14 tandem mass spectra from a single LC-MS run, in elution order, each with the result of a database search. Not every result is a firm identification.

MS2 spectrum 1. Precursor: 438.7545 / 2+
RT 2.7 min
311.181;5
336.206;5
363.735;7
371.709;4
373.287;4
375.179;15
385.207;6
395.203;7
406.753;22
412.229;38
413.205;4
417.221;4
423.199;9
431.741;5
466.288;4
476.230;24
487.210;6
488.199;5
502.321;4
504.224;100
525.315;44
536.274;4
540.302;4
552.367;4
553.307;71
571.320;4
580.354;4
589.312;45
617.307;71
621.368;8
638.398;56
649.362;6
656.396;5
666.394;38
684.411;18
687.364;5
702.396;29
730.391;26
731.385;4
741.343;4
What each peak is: 311.181 (b3-CH4SO), 373.287 (y3), 375.179 (b3), 406.753 (parent-CH4SO(2+)), 476.230 (a4), 502.321 (y4), 504.224 (b4), 553.307 (b5-CH4SO), 589.312 (a5), 617.307 (b5), 649.362 (y5), 656.396 (y6-CH4SO), 666.394 (b6-CH4SO), 702.396 (y6-H2O), 730.391 (b6)
Matches:
#1 RAM[Oxidation]ELLK	95%

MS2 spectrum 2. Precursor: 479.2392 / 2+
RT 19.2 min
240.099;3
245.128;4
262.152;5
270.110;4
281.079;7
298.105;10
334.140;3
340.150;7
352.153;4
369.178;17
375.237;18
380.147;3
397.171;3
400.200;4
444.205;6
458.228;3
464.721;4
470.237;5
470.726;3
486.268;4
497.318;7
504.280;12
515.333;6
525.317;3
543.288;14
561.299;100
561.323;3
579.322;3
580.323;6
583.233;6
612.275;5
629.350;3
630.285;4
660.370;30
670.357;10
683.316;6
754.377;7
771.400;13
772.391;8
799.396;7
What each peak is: 245.128 (y2-NH3), 262.152 (y2), 270.110 (a3), 298.105 (b3), 340.150 (int. EE[Dehydrated]V), 369.178 (a4), 375.237 (y3), 397.171 (b4), 470.237 (parent-H2O(2+)), 470.726 (parent-NH3(2+)), 486.268 (y4-H2O), 504.280 (y4), 543.288 (y5-H2O), 561.299 (y5), 583.233 (b6), 660.370 (y6), 754.377 (y7-NH3), 771.400 (y7)
Matches:
#1 GEE[Dehydrated]VGELSR	85%

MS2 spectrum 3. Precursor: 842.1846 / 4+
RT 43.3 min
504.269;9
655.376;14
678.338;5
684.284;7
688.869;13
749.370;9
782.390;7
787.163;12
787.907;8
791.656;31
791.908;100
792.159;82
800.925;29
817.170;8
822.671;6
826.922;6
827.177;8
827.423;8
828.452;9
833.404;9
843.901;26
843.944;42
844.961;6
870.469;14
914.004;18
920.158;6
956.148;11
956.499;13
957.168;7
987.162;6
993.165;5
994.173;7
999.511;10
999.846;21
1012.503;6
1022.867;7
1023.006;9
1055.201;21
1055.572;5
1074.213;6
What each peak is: 504.269 (y10(2+)), 655.376 (y7), 791.908 (y16-H2O(2+)), 800.925 (y16(2+)), 870.469 (y9)
Matches:
#1 TTPAEN[Deamidated]GVNHTTTLTPKPPSQALHSQPAPGSVK selected as M+1	45%
#2 TTPAENGVN[Deamidated]HTTTLTPKPPSQALHSQPAPGSVK selected as M+1	10%

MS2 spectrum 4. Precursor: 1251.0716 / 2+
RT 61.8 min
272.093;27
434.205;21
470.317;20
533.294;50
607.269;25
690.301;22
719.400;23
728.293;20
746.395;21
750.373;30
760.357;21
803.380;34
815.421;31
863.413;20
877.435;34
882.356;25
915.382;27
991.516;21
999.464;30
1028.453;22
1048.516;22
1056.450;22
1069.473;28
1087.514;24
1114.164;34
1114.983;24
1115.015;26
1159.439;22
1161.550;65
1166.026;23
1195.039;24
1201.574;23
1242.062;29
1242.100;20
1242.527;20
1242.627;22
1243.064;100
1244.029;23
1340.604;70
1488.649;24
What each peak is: 533.294 (y5), 1028.453 (y9), 1056.450 (y21(2+)), 1161.550 (b11), 1242.062 (parent-H2O(2+)), 1340.604 (y13)
Matches:
#1 LYLDELEGGGNPGASC[Trioxidation]KDTSGEIK	35%

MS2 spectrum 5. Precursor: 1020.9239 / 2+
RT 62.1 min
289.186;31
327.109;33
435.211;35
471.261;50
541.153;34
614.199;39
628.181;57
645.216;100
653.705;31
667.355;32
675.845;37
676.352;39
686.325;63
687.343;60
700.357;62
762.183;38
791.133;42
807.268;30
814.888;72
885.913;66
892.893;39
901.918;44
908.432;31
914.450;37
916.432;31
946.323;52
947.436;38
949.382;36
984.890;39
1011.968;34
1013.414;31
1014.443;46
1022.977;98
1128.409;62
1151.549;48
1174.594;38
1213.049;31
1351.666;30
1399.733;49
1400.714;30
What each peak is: 675.845 (y11(2+)), 676.352 (y11(2+)+i), 686.325 (y5), 814.888 (y13(2+)), 892.893 (y14-H2O(2+)), 901.918 (y14(2+)), 914.450 (y7)
Matches:
#1 SC[Trioxidation]C[Propionamide]DYSLHVDISEWHK	40%

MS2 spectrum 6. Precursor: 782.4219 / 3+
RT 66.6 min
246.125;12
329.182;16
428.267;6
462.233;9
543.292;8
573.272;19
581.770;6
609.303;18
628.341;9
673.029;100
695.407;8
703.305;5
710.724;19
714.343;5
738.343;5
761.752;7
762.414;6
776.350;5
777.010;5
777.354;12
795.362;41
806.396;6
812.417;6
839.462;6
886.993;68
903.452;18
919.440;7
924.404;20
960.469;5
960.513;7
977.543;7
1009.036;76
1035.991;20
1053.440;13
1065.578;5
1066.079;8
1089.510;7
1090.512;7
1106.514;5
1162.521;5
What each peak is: 329.182 (b3), 573.272 (b5), 673.029 (y19(3+)), 695.407 (y12(2+)), 710.724 (y20(3+)), 886.993 (y17(2+)), 960.513 (y18(2+)), 1009.036 (y19(2+)), 1065.578 (y20(2+)), 1066.079 (y20(2+)+i)
Matches:
#1 SQLPM[Oxidation]PGGTAPSPLRPWAPQIK	90%

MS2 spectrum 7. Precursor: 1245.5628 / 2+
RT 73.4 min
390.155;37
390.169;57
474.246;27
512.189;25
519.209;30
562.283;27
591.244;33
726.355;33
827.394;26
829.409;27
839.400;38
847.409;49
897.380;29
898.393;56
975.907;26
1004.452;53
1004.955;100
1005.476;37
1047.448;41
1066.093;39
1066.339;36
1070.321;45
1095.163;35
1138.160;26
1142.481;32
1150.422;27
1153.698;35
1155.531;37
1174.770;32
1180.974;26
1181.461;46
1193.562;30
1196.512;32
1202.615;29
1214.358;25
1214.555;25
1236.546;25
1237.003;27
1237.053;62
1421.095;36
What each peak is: 474.246 (b4), 839.400 (y6), 1155.531 (y10), 1236.546 (b12), 1237.053 (parent-NH3(2+))
Matches:
#1 VSC[Propionamide]LGVTDDGM[Oxidation]AVATGSW[Oxidation]DSFLR	25%

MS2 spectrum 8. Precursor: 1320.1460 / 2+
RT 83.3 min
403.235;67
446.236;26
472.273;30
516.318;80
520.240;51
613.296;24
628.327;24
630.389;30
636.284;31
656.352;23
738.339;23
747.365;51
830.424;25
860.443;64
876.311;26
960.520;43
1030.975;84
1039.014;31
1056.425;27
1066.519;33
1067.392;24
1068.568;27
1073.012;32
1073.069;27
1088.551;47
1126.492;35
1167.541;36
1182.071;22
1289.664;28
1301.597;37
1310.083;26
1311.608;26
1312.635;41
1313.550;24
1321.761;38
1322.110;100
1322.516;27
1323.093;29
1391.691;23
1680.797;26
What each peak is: 403.235 (y4), 516.318 (y5), 520.240 (b4), 747.365 (b6), 860.443 (b7), 1167.541 (b20-NH3(2+)), 1182.071 (y21(2+)), 1680.797 (y15)
Matches:
#1 YINENLIVNTDELGRDC[Trioxidation]LINAAK	35%

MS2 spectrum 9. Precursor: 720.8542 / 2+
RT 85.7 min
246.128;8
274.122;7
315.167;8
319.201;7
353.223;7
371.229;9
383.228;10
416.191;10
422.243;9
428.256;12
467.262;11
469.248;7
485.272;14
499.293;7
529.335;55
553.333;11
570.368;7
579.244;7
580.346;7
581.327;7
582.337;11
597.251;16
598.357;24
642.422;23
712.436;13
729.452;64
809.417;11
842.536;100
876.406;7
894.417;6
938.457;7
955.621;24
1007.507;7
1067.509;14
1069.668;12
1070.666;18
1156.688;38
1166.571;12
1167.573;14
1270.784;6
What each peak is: 246.128 (a2), 274.122 (b2), 809.417 (y6), 938.457 (y7), 1067.509 (y8), 1166.571 (y9), 1167.573 (y9+i)
Matches:
#1 C[Propionamide]VVEEWLSEFK selected as M+1	85%

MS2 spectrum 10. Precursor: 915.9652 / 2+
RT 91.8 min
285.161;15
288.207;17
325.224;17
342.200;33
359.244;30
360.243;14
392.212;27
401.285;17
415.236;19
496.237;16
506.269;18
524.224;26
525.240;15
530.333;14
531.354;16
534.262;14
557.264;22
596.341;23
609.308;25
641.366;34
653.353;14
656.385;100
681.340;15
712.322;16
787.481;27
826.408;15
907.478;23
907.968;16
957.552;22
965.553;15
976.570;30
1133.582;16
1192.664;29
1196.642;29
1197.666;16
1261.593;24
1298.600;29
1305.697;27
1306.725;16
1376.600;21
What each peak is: 288.207 (y2), 342.200 (b3), 359.244 (y3), 681.340 (b6-H2O), 787.481 (y6), 1261.593 (y10)
Matches:
#1 EVLLDEDDDLW[Oxidation]IALR	35%

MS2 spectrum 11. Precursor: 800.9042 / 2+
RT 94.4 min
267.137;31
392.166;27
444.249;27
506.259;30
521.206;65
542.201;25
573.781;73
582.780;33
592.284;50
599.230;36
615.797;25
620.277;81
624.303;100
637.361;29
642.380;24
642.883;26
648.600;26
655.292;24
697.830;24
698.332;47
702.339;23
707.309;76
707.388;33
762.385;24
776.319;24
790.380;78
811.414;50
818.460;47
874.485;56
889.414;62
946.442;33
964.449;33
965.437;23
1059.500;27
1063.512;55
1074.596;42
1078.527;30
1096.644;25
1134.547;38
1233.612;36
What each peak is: 267.137 (y2), 392.166 (int. PFM[Oxidation]), 506.259 (y5-H2O), 521.206 (int. PFM[Oxidation]E), 620.277 (int. PFM[Oxidation]EV), 637.361 (y6), 707.309 (int. PFM[Oxidation]EVS), 762.385 (a7), 790.380 (b7), 811.414 (y8), 946.442 (b9-H2O), 964.449 (b9), 1059.500 (b10-H2O), 1134.547 (b11), 1233.612 (b12)
Matches:
#1 AVPFM[Oxidation]EVSSLGVTTF	70%
#2 AVP[Oxidation]FMEVSSLGVTTF	5%
The site of the modification is ambiguous.

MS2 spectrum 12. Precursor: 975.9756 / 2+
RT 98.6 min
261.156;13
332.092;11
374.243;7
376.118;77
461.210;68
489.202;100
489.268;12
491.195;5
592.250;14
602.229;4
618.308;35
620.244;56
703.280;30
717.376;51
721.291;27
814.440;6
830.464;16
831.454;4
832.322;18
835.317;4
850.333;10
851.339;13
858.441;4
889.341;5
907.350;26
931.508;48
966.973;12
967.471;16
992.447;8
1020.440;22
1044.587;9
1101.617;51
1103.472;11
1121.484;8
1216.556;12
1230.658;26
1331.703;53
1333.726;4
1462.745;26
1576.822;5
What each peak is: 261.156 (y2), 374.243 (y3), 376.118 (b3), 461.210 (a4), 489.202 (b4), 489.268 (y4), 592.250 (a5), 602.229 (b5-H2O), 618.308 (y5), 620.244 (b5), 703.280 (b6-H2O), 717.376 (y6), 721.291 (b6), 830.464 (y7), 832.322 (b7-H2O), 850.333 (b7), 889.341 (b8-H2O), 907.350 (b8), 931.508 (y8), 966.973 (parent-H2O(2+)), 967.471 (parent-NH3(2+)), 992.447 (a9), 1020.440 (b9), 1044.587 (y9), 1101.617 (y10), 1103.472 (b10-H2O), 1121.484 (b10), 1216.556 (b11-H2O), 1230.658 (y11), 1331.703 (y12), 1462.745 (y13)
Matches:
#1 [Formyl]-MTDIMTEGITIVEDINK	85%

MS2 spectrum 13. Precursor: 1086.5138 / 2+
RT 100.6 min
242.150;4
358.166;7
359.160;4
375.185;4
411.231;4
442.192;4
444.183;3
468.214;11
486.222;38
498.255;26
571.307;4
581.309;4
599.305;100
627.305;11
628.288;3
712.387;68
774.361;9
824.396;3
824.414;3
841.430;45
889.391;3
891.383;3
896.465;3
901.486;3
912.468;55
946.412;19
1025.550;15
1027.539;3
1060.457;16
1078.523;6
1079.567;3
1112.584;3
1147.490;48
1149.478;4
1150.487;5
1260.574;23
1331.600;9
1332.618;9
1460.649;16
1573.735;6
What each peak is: 242.150 (int. QL), 358.166 (b3), 468.214 (b4-H2O), 486.222 (b4), 498.255 (y4), 571.307 (a5), 599.305 (b5), 627.305 (y5), 712.387 (b6), 774.361 (y6), 824.396 (b7-NH3), 841.430 (b7), 889.391 (y7), 912.468 (b8), 946.412 (y8), 1025.550 (b9), 1060.457 (y9), 1112.584 (b10), 1147.490 (y10), 1260.574 (y11), 1331.600 (y12), 1460.649 (y13), 1573.735 (y14)
Matches:
#1 [Formyl]-VTEQLIEAISNGDFESYTK	90%

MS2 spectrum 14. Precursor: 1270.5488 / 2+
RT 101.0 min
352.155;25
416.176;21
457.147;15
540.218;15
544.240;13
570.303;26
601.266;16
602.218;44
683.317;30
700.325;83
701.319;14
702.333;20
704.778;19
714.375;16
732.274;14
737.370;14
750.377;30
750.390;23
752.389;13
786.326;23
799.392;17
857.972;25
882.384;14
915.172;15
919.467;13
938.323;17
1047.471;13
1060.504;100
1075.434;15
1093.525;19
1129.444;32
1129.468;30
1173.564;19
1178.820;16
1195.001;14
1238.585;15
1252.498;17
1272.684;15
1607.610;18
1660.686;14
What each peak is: 352.155 (y3), 416.176 (b4), 544.240 (b5), 601.266 (b6), 602.218 (y5), 700.325 (b7), 799.392 (b8), 1060.504 (b10)
Matches:
#1 DTAQQGVVNFPYDDFIQC[Trioxidation]VM[Oxidation]SV	40%

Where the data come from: In terms of species, the sample is from Homo sapiens. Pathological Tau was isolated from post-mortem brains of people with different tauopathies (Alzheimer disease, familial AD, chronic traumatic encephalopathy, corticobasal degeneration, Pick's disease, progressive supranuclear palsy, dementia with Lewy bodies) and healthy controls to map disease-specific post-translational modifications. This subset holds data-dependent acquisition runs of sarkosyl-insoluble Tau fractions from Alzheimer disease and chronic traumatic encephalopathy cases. For digestion, trypsin was used. Acquisition was done on timsTOF Pro.